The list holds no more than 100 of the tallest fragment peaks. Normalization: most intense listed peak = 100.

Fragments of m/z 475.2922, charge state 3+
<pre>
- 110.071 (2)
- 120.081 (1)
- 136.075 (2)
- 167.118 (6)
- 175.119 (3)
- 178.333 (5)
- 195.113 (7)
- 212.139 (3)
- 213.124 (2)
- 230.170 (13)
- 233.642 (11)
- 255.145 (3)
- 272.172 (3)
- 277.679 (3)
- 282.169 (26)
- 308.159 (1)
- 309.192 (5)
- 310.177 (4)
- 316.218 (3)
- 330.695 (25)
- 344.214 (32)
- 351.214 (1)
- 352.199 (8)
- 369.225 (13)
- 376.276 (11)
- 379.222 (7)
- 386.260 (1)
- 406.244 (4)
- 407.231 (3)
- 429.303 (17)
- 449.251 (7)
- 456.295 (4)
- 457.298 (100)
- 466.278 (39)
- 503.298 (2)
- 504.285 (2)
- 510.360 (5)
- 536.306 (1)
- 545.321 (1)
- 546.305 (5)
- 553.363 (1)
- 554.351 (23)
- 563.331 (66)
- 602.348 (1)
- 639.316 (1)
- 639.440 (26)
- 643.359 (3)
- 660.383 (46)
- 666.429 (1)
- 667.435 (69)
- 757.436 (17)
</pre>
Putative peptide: [TMT6plex]-NLPLPPPPPPR (0.99)
Mods: a TMT 6/10/11-plex tag on the N-terminus
Elemental formula: C65[13C]4H111N16[15N]O15
Calculated mass: 1422.8550 Da
Bonds covered: 10 of 10
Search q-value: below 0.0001
Taxon: Homo sapiens
Order not fixed by the main ion series: none
Annotated peaks:
167.118 int. PP-CO
175.119 y1
195.113 int. PP
230.170 whole tag
233.642 y4++
255.145 y2-NH3
272.172 y2
282.169 y5++
316.218 a1
330.695 y6++
344.214 b1
351.214 y3-H2O
352.199 y3-NH3
369.225 y3
379.222 y7++
429.303 a2
449.251 y4-NH3
457.298 b2
466.278 y4
546.305 y5-NH3
554.351 b3
563.331 y5
639.440 a4
643.359 y6-NH3
660.383 y6
667.435 b4
757.436 y7

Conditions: Sample source (organism): Homo sapiens. The digest was prepared with trypsin. Instrument = Orbitrap Fusion Lumos; fragmentation = HCD.